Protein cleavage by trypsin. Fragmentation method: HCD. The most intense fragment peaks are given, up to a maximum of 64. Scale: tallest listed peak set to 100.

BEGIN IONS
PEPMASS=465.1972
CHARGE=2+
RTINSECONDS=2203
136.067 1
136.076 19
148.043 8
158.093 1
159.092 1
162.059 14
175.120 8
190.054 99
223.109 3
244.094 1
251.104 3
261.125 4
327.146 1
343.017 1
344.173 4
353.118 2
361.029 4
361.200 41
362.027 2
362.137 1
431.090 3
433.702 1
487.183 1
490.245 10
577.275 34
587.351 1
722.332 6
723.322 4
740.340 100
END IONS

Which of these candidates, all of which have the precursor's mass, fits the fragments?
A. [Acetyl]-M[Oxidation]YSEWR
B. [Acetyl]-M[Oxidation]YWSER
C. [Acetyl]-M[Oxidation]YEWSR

Best fit: A
Compare the matched b and y ions: 7 for A, 5 for B and 5 for C.

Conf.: secure, 99%
Interpreted peaks: 740.340 (y5+), 190.054 (b1+), 361.200 (y2+), 577.275 (y4+), 136.076 (immonium Y), 162.059 (a1+), 490.245 (y3+), 175.120 (y1+), 722.332 (y5-H2O+), 344.173 (y2-NH3+), 223.109 (internal YS-CO), 251.104 (internal YS), 353.118 (b2+), 158.093 (y1-NH3+), 159.092 (immonium W)